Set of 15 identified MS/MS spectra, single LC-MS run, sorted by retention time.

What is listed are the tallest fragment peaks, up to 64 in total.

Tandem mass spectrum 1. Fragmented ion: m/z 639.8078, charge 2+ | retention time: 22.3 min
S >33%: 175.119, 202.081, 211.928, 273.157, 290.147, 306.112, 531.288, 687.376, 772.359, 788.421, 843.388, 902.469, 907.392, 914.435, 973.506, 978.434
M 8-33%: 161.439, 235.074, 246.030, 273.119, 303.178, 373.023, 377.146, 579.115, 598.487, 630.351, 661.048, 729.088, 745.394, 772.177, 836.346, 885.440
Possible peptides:
1. ASM[Oxidation]ANTGVEVQR, 0.99
Elemental formula: C50H87N17O20S
Error: -1.8 ppm
Fragment annotation:
175.119: y1+
235.074: internal SM[Oxidation]
273.119: internal NTG
303.178: y2+
306.112: b3+
377.146: b4+
531.288: y4+
630.351: y5+
687.376: y6+
788.421: y7+
885.440: y8-NH3+
902.469: y8+
973.506: y9+

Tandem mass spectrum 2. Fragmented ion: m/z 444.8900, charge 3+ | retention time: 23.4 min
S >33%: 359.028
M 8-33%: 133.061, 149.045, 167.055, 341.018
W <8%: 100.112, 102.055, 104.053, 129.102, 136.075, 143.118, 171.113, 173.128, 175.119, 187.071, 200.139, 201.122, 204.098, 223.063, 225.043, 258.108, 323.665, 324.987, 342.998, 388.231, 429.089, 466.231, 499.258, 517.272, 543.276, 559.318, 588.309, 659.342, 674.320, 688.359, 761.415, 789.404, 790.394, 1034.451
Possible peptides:
1. VAKEDMAAENVR, 0.90
Elemental formula: C54H93N17O20S
Error: -1.6 ppm
Fragment annotation:
102.055: imm(E)
104.053: imm(M)
143.118: a2+
171.113: b2+
175.119: y1+
388.231: y3+
499.258: y4-H2O+
517.272: y4+
543.276: b5+
588.309: y5+
659.342: y6+
674.320: b6+
790.394: y7+
1034.451: y9+

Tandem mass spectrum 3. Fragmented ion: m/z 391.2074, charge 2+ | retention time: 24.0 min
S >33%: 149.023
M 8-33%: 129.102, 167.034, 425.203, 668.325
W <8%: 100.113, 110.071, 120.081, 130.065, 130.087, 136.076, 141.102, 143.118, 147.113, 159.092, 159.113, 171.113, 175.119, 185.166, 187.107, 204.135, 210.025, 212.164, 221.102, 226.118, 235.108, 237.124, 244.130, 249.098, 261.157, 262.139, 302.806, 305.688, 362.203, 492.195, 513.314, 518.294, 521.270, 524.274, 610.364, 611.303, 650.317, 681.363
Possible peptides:
1. LGSVYDK, 0.99
Elemental formula: C35H56N8O12
Error: -1.9 ppm
Fragment annotation:
129.102: y1-H2O+
130.087: y1-NH3+
136.076: imm(Y)
143.118: a2+
147.113: y1+
171.113: b2+
244.130: y2-H2O+
262.139: y2+
425.203: y3+
524.274: y4+
611.303: y5+
650.317: y6-H2O+
668.325: y6+

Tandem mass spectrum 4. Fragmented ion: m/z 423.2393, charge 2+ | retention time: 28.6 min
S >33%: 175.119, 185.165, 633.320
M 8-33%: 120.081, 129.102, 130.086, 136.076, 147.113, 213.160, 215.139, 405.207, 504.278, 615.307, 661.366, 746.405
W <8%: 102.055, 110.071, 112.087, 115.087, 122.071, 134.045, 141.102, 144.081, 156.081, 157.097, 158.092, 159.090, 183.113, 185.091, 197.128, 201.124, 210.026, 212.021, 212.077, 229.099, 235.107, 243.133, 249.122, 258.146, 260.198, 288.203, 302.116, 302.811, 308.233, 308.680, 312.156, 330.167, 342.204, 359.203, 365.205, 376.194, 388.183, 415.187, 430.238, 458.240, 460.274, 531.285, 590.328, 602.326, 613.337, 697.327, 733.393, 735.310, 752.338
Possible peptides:
1. VLEVTER, 0.95
Elemental formula: C36H64N10O13
Error: -1.6 ppm
Fragment annotation:
102.055: imm(E)
112.087: imm(R-NH3)
158.092: y1-NH3+
175.119: y1+
183.113: internal VT-H2O
185.165: a2+
201.124: internal VT
213.160: b2+
215.139: internal LE-CO
243.133: internal LE
312.156: internal EVT-H2O
330.167: internal EVT
342.204: b3+
388.183: y3-NH3+
405.207: y3+
504.278: y4+
615.307: y5-H2O+
633.320: y5+
746.405: y6+

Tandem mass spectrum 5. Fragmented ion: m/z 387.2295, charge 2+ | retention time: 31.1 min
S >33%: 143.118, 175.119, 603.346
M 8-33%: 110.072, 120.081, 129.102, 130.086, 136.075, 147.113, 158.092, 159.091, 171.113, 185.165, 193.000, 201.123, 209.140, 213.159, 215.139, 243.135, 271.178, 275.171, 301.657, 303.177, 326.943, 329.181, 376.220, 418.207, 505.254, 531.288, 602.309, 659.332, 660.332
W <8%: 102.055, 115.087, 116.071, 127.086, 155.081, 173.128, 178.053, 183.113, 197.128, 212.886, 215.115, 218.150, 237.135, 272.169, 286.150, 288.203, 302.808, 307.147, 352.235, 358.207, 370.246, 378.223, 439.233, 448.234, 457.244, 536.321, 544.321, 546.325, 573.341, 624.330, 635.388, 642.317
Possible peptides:
1. GLGGLTGAK, 0.99
Elemental formula: C33H60N10O11
Error: +0.2 ppm
Fragment annotation:
129.102: y1-H2O+
130.086: y1-NH3+
143.118: a2+
147.113: y1+
171.113: b2+
201.123: y2-NH3+
218.150: y2+
275.171: y3+
329.181: internal GGLT
358.207: y4-H2O+
376.220: y4+
378.223: p-H2O++
546.325: y6+
603.346: y7+

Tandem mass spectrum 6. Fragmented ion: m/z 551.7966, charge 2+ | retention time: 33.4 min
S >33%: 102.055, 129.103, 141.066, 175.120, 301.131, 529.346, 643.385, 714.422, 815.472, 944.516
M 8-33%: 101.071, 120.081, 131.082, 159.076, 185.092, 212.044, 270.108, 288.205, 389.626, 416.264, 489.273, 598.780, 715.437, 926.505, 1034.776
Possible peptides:
1. GTETANLQIR, 0.99
Elemental formula: C45H79N15O17
Error: +0.7 ppm
Fragment annotation:
101.071: imm(Q)
102.055: imm(E)
131.082: a2+
141.066: b2-H2O+
159.076: b2+
175.120: y1+
270.108: b3-H2O+
288.205: y2+
416.264: y3+
529.346: y4+
643.385: y5+
714.422: y6+
815.472: y7+
926.505: y8-H2O+
944.516: y8+

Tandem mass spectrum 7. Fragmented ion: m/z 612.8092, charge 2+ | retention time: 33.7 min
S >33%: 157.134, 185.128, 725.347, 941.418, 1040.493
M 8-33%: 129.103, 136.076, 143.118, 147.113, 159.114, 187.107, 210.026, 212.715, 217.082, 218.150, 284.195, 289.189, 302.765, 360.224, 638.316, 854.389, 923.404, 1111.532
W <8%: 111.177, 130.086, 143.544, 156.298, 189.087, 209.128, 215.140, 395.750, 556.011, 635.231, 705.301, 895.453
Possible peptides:
1. LAVSESYDAAAK, 0.99
Elemental formula: C53H85N13O20
Error: +0.4 ppm
Fragment annotation:
129.103: y1-H2O+
130.086: y1-NH3+
136.076: imm(Y)
147.113: y1+
157.134: a2+
159.114: internal VS-CO
185.128: b2+
187.107: internal VS
189.087: internal SE-CO
217.082: internal SE
218.150: y2+
284.195: b3+
289.189: y3+
360.224: y4+
638.316: y6+
725.347: y7+
854.389: y8+
923.404: y9-H2O+
941.418: y9+
1040.493: y10+
1111.532: y11+

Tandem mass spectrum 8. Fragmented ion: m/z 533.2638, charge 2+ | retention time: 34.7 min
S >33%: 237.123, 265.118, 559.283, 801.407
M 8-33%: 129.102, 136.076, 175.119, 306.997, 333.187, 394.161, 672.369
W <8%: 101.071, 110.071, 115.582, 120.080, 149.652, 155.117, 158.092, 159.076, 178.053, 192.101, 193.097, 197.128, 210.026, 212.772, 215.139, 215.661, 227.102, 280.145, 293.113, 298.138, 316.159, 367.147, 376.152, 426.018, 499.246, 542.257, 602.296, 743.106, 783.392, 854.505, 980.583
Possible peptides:
1. TYEIPEASR, 0.99
Elemental formula: C46H72N12O17
Error: -0.7 ppm
Fragment annotation:
136.076: imm(Y)
158.092: y1-NH3+
159.076: internal AS
175.119: y1+
227.102: internal PE
237.123: a2+
265.118: b2+
280.145: y5++
293.113: internal YE
298.138: internal PEA
316.159: y3-NH3+
333.187: y3+
376.152: b3-H2O+
394.161: b3+
542.257: y5-NH3+
559.283: y5+
672.369: y6+
801.407: y7+

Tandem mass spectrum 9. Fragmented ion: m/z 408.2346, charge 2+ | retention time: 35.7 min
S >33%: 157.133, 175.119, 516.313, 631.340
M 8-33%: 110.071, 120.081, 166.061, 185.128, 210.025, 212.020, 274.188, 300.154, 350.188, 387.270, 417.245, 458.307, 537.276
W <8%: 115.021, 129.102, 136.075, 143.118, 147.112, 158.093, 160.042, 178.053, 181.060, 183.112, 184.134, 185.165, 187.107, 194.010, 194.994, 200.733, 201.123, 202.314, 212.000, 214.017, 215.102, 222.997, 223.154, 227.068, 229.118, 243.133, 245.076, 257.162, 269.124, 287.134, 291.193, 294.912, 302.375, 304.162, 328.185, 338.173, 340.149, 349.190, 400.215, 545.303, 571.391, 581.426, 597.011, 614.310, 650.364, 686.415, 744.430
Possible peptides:
1. ALDVIER, 0.99
Elemental formula: C35H62N10O12
Error: -0.3 ppm
Fragment annotation:
157.133: a2+
158.093: y1-NH3+
175.119: y1+
185.128: b2+
187.107: internal DV-CO
201.123: internal LD-CO
215.102: internal DV
229.118: internal LD
243.133: internal IE
287.134: y2-NH3+
300.154: b3+
304.162: y2+
328.185: internal LDV
400.215: y3-NH3+
417.245: y3+
516.313: y4+
614.310: y5-NH3+
631.340: y5+
744.430: y6+

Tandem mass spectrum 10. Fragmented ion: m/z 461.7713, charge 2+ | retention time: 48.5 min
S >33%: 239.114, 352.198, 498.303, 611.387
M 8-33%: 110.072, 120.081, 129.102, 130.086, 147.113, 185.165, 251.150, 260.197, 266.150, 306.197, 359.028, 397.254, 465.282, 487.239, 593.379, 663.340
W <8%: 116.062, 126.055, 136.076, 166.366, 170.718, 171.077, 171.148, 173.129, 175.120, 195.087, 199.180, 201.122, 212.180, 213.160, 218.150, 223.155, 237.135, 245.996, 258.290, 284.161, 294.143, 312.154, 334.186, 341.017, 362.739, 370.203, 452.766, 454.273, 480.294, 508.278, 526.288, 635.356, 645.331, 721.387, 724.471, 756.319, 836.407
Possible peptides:
1. [Gln->pyro-Glu]-QSLLTHLK, 0.99
Elemental formula: C42H71N11O12
Error: -0.3 ppm
Fragment annotation:
110.072: imm(H)
129.102: y1-H2O+
130.086: y1-NH3+
147.113: y1+
171.077: a2+
173.129: internal SL-CO
201.122: internal SL
223.155: internal HL-CO
239.114: internal TH
251.150: internal HL
260.197: y2+
284.161: a3+
294.143: b3-H2O+
306.197: y5++
312.154: b3+
334.186: internal LTH-H2O
352.198: internal LTH
362.739: y6++
397.254: y3+
452.766: p-H2O++
465.282: internal LLTH
480.294: y4-H2O+
498.303: y4+
508.278: b5-H2O+
526.288: b5+
593.379: y5-H2O+
611.387: y5+
645.331: b6-H2O+
663.340: b6+
724.471: y6+

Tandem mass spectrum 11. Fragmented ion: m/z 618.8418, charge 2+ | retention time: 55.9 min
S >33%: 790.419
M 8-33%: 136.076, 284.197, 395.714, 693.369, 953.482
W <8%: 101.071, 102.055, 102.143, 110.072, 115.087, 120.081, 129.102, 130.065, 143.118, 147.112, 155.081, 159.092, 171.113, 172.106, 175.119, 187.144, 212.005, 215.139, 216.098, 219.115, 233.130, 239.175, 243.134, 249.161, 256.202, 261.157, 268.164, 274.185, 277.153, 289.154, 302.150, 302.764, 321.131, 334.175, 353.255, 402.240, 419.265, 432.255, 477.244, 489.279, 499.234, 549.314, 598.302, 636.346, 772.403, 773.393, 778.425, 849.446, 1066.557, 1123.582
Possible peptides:
1. LGIYPGFGGTVR, 0.99
Elemental formula: C58H89N15O15
Error: +2.3 ppm
Fragment annotation:
120.081: imm(F)
136.076: imm(Y)
143.118: a2+
155.081: internal PG
171.113: b2+
175.119: y1+
216.098: internal GGT
249.161: internal IY-CO
256.202: a3+
274.185: y2+
277.153: internal IY
284.197: b3+
302.150: internal PGF
334.175: internal GIY
395.714: y8++
432.255: y4+
477.244: y9++
489.279: y5+
636.346: y6+
693.369: y7+
772.403: y8-H2O+
773.393: y8-NH3+
790.419: y8+
953.482: y9+
1066.557: y10+
1123.582: y11+

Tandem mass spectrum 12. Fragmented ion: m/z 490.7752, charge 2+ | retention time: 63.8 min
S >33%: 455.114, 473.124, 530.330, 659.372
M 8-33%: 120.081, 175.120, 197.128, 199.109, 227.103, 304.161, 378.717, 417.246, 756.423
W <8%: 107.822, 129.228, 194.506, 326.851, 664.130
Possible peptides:
1. [Gln->pyro-Glu]-QLPELIER, 0.99
Elemental formula: C44H73N11O14
Error: +2.0 ppm
Fragment annotation:
175.120: y1+
197.128: a2+
199.109: internal PE-CO
227.103: internal PE
304.161: y2+
378.717: y6++
417.246: y3+
530.330: y4+
659.372: y5+
756.423: y6+

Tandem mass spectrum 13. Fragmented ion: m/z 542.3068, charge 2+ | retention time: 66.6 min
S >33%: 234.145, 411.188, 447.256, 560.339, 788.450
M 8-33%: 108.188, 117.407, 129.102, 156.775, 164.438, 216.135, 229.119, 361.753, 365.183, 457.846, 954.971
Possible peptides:
1. [Gln->pyro-Glu]-QAIDLLGGVSK, 0.99
Elemental formula: C48H82N12O16
Error: +1.7 ppm
Fragment annotation:
129.102: y1-H2O+
216.135: y2-H2O+
229.119: internal ID
234.145: y2+
411.188: b4+
447.256: y5+
560.339: y6+
788.450: y8+

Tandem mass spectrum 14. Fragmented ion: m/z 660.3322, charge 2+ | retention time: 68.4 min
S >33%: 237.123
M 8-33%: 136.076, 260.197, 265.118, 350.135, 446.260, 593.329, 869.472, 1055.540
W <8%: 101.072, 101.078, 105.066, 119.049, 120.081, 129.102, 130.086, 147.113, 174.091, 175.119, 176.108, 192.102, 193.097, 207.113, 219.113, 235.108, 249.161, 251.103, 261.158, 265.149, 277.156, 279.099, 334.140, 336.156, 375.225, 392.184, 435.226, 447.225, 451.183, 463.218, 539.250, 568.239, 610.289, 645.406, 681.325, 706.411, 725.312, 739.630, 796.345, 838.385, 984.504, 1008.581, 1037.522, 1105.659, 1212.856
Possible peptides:
1. TYADYLFADLK, 0.99
Elemental formula: C63H90N12O19
Error: +4.0 ppm
Fragment annotation:
120.081: imm(F)
129.102: y1-H2O+
130.086: y1-NH3+
136.076: imm(Y)
147.113: y1+
207.113: internal YA-CO
219.113: internal FA
235.108: internal YA
237.123: a2+
249.161: internal YL-CO
251.103: internal DY-CO
260.197: y2+
261.158: internal LF
265.118: b2+
277.156: internal YL
279.099: internal DY
334.140: internal FAD
336.156: b3+
350.135: internal YAD
375.225: y3+
392.184: internal DYL
446.260: y4+
447.225: internal LFAD
451.183: b4+
463.218: internal ADYL
539.250: internal DYLF
593.329: y5+
706.411: y6+
869.472: y7+
984.504: y8+
1037.522: y9-H2O+
1055.540: y9+

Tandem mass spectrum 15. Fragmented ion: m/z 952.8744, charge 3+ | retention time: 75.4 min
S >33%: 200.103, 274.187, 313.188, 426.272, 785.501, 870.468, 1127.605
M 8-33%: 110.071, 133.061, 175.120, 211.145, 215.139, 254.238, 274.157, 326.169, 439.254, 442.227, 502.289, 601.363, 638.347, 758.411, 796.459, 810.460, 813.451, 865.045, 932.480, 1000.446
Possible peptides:
1. AQLIIEGAAPVELPILTGTVGPDVIDVR, 0.90
Elemental formula: C129H218N32O40
Error: +0.2 ppm
Fragment annotation:
175.120: y1+
200.103: b2+
211.145: internal LP
215.139: internal LT
274.187: y2+
313.188: b3+
326.169: internal PVE
426.272: b4+
439.254: internal PVEL
601.363: y5+
796.459: b8+
813.451: y7+
870.468: y8+
1127.605: y11+

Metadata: Proteolytic enzyme: trypsin.